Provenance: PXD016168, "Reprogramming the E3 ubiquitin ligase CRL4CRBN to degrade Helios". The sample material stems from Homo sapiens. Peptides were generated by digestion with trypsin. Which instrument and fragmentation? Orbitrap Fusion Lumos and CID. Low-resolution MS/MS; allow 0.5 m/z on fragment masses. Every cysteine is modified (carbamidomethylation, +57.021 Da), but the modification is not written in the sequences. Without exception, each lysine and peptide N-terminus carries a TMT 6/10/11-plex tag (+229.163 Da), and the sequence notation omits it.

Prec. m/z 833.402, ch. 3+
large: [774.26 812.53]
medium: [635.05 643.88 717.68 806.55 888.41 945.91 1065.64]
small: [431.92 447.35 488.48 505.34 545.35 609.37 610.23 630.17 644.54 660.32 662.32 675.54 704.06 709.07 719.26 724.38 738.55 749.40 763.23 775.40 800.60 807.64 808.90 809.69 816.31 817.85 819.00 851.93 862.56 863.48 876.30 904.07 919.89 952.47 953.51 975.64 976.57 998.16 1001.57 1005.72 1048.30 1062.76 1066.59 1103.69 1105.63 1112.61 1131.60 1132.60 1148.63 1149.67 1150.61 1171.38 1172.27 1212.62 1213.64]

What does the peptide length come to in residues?
Its length is 19 residues.

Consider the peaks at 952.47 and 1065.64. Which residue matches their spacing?
Gap 113.17: leucine or isoleucine (L/I), residue mass 113.08.

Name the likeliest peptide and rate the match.
1. DCPFLISSHFLLDDGM(ox)ETR	99%

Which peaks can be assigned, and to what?
505.34: b2 | 609.37: y5 | 635.05: b9-H2O^2 | 643.88: b9^2 | 675.54: y11^2 | 717.68: b10^2 | 724.38: y6 | 749.40: b4 | 774.26: b11^2 | 819.00: y14^2 | 862.56: b5 | 888.41: b13^2 | 945.91: b14^2 | 952.47: y8 | 953.51: y8 isotope | 975.64: b6 | 976.57: b6 isotope | 1062.76: b7 | 1065.64: y9 | 1066.59: y9 isotope | 1149.67: b8 | 1150.61: b8 isotope | 1212.62: y10

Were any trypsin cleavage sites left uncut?
There are none.

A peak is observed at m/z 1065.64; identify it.
The signal at m/z 1065.64 corresponds to y9, namely the last 9 residues (LLDDGMETR), charge 1+.

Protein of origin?
Protein mono-ADP-ribosyltransferase PARP4 (PARP4, Q9UKK3), residues 181 to 199.

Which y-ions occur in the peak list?
y5, y6, y8, y9, y10, y11 and y14.